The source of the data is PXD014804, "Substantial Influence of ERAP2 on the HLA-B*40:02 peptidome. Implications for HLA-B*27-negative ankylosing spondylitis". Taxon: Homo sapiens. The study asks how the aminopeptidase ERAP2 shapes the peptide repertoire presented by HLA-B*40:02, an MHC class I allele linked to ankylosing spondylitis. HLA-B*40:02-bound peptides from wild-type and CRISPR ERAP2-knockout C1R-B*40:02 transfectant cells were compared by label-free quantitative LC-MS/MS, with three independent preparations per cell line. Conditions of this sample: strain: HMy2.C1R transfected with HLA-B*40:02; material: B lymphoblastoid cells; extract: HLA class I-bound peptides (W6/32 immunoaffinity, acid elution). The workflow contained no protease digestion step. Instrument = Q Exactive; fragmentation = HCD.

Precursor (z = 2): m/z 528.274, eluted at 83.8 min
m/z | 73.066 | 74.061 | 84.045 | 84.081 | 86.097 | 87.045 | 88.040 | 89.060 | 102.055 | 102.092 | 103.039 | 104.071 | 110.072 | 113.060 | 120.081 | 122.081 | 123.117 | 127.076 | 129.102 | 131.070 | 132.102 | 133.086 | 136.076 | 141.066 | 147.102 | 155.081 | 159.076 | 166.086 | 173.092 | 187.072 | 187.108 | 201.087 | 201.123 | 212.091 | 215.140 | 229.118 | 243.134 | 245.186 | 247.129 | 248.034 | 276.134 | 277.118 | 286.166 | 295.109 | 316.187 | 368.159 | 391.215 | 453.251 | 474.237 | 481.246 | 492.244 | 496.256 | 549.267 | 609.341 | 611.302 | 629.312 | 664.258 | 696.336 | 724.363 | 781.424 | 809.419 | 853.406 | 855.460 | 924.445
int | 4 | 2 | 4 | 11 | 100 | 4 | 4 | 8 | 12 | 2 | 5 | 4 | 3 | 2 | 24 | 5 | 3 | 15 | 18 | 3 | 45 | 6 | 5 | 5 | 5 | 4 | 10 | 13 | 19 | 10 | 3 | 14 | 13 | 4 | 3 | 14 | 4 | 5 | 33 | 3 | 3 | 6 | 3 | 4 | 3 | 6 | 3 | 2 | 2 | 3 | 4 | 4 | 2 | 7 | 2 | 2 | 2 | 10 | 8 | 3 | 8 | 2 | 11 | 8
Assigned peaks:
132.102,y1 +L
247.129,y2 +D
855.460,y7
201.087,b2 +AE
492.244,b4 +KY
549.267,b5 +G
696.336,b6 +F
809.419,b7 +I
924.445,b8 +D
229.118,y2-H2O
474.237,b4-H2O
173.092,a2
781.424,a7
368.159,internal-YGF
481.246,internal-YGFI
496.256,internal-KYGF
84.045,imm. E-H2O
84.081,imm. K-NH3
86.097,imm. L/I
88.040,imm. D
102.055,imm. E
120.081,imm. F
136.076,imm. Y
Plausible peptides: {"AEKYGFIDL": 0.99}
Modified residues: none | Formula: C50H74N10O15 | Calculated monoisotopic mass: 1054.5335 Da | Explained intensity: 62% | Cleavages seen: 6 of 8 | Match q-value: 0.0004 | Protein match: Dipeptidyl peptidase 9 (DPP9, Q86TI2) | Organism: Homo sapiens | Observed mass: 1054.533 Da